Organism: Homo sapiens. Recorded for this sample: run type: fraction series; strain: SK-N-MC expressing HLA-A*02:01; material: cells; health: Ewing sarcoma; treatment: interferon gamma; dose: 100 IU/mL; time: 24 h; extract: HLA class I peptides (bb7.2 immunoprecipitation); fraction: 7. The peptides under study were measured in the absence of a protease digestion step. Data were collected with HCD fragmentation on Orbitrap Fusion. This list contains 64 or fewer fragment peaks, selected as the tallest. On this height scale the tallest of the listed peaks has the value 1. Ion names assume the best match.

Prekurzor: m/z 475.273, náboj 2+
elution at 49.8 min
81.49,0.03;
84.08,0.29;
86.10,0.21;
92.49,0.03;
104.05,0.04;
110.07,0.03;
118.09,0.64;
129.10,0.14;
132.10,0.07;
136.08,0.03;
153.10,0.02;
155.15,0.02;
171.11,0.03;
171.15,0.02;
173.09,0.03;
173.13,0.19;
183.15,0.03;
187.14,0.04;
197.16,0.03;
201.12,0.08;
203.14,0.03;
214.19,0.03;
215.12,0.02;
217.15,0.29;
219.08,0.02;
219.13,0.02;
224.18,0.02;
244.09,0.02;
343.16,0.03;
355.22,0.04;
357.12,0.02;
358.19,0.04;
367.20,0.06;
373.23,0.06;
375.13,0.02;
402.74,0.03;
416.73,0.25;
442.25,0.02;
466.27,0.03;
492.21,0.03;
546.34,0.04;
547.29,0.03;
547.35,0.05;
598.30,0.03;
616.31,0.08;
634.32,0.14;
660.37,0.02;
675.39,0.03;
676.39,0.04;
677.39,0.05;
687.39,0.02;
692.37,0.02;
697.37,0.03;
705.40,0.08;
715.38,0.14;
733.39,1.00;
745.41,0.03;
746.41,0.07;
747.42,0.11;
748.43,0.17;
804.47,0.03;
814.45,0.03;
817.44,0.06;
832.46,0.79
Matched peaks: {"y1": 118.09, "y2": 217.15, "b3": 373.23, "b5": 547.29, "b6": 634.32, "b7": 733.39, "b7++": 367.20, "b8": 832.46, "b8++": 416.73, "b2-H2O": 224.18, "b3-H2O": 355.22, "b4-H2O": 442.25, "b6-H2O": 616.31, "b7-H2O": 715.38, "b7-H2O++": 358.19, "b8-H2O": 814.45, "a2": 214.19, "a7": 705.40, "a8": 804.47, "precursor-H2O++": 466.27, "internal-MS": 219.08, "imm. K-NH3": 84.08, "imm. L/I": 86.10, "imm. M": 104.05}
Sequences that fit:
1) KLMSSSVVV: 99%
Mods: none | Share of listed intensity explained: 70% | Backbone bonds with an ion: 5 of 8 | Source protein: Bridge-like lipid transfer protein family member 3B (BLTP3B, A0JNW5) | Species: Homo sapiens